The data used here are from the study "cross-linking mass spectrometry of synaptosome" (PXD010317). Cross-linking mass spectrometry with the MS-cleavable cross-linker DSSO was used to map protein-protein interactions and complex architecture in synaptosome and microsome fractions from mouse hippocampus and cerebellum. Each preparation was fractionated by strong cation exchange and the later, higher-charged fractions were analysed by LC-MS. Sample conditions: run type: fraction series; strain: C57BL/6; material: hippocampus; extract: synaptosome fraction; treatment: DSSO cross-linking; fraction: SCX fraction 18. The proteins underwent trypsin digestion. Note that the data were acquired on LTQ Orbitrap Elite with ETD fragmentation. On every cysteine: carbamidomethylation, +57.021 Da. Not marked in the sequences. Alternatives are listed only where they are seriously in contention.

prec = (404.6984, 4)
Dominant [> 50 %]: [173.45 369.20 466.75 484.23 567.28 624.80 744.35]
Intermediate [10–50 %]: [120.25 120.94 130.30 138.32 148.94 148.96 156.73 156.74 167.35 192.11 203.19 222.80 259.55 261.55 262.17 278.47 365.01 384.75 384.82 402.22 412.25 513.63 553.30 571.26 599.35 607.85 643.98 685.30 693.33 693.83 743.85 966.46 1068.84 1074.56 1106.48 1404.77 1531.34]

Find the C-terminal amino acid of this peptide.
That is lysine (K).

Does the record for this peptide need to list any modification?
Modifications to report: none.

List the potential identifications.
TMVKPQTENSDHTK
Estimated confidence: high

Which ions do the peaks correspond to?
- 369.20: z3
- 402.22: c7^2
- 466.75: c8^2
- 484.23: z4
- 567.28: c10^2
- 571.26: z5
- 624.80: c11^2
- 685.30: z6
- 693.33: c12^2
- 693.83: c12^2 isotope
- 743.85: c13^2

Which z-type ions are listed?
z3, z4, z5 and z6.

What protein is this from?
BTB/POZ domain-containing protein 8 (Btbd8, D3YUB6), residues 629 to 642.

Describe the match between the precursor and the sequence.
The mass error is -1.7 ppm, as the calculated m/z is 404.6991.

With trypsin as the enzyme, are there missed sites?
The peptide contains none.